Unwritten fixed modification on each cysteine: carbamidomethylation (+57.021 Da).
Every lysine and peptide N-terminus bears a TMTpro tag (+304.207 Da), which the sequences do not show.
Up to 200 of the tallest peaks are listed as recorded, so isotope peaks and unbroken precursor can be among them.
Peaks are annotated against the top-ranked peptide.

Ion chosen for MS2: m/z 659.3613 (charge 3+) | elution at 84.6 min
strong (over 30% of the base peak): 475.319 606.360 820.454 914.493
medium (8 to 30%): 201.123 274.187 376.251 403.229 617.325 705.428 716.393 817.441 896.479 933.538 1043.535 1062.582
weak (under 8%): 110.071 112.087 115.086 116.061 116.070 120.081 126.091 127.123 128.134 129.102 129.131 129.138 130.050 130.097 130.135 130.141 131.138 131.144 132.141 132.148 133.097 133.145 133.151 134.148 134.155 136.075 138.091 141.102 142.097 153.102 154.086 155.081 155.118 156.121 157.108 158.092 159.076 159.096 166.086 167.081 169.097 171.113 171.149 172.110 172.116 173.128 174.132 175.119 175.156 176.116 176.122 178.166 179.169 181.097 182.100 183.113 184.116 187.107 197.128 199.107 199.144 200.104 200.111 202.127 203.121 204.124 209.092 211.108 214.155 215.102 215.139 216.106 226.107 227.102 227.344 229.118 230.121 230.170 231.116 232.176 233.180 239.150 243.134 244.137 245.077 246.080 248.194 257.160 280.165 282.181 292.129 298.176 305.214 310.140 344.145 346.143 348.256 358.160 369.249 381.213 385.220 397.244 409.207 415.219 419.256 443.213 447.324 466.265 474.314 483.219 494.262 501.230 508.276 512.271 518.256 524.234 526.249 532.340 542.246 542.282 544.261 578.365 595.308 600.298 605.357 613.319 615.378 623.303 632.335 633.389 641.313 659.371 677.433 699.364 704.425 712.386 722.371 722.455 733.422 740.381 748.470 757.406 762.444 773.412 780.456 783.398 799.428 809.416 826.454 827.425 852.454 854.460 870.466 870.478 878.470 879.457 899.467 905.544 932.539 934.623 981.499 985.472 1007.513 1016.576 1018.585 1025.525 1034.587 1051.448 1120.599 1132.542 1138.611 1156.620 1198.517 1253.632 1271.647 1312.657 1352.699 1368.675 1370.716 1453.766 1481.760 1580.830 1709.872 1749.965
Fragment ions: 914.493: y8; 820.454: b5; 606.360: b3; 475.319: b2; 817.441: y7; 716.393: y6; 617.325: y5; 705.428: b4; 376.251: b1; 403.229: y3; 274.187: y2; 933.538: b6; 1062.582: b7; 896.479: y8-H2O; 1043.535: y9; 201.123: TV internal; 518.256: y4; 175.119: y1; 215.102: VD internal; 199.107: PT internal; 171.113: PT-CO internal; 181.097: PT-H2O internal; 1025.525: y9-H2O; 133.145: reporter ion; 129.131: reporter ion; 130.141: reporter ion; 346.143: MVD internal; 131.138: reporter ion; 133.151: reporter ion; 280.165: PTV-H2O internal; 128.134: reporter ion; 132.148: reporter ion; 132.141: reporter ion; 129.138: reporter ion; 298.176: PTV internal; 130.135: reporter ion; 131.144: reporter ion; 134.148: reporter ion; 1271.647: y11; 229.118: DL internal; 1156.620: y10; 578.365: a3; 447.324: a2; 243.134: LE internal; 173.128: TV-CO internal; 512.271: PTVVD internal; 641.313: PTVVDE internal; 344.145: VDE internal; 799.428: y7-H2O; 348.256: a1; 905.544: a6; 677.433: a4; 257.160: y2-NH3; 1034.587: a7; 158.092: y1-NH3; 305.214: cleaved tag; 397.244: PTVV internal; 501.230: y4-NH3; 443.213: VVDE internal; 600.298: y5-NH3; 245.077: DE internal; 215.139: LE-CO internal; 203.121: VM-CO internal; 183.113: TV-H2O internal; 358.160: DLE internal; 385.220: y3-H2O; 231.116: VM internal; 209.092: EP-H2O internal; 415.219: TVVD internal; 1253.632: y11-H2O; 202.127: TV internal isotope; 216.106: VD internal isotope; 172.116: PT-CO internal isotope; 182.100: PT-H2O internal isotope; 200.111: PT internal isotope; 176.122: y1 isotope; 187.107: VD-CO internal; 699.364: y6-NH3; 171.149: VV-CO internal; 112.087: imm R-NH3; 1138.611: y10-H2O; 199.144: VV internal; 1370.716: y12; 230.121: DL internal isotope; 227.102: EP internal; 157.108: y1-H2O; 174.132: TV-CO internal isotope; 244.137: LE internal isotope; 1352.699: y12-H2O; 184.116: TV-H2O internal isotope; 127.123: reporter ion; 204.124: VM-CO internal isotope; 159.096: y1-NH3 isotope; 134.155: reporter ion; 246.080: DE internal isotope
Top hit: AVMVDLEPTVVDEVR
Confidence: firm
Monoisotopic mass: 1975.0621 Da | Error: +0.0 ppm | Share of listed intensity explained: 93% | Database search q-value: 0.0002 | Measured neutral mass: 1975.062 Da | Residues the ladder does not order: none

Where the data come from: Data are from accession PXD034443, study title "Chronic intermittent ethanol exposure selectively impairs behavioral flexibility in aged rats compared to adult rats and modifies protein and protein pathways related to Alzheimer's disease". Sample species: Rattus norvegicus. Experimental condition: material: hippocampus; time: aged (70 weeks old at start); tmt mix: ethanol gavage and water gavage rats; fraction: 17. Cleaved with trypsin. MS used: Q Exactive HF.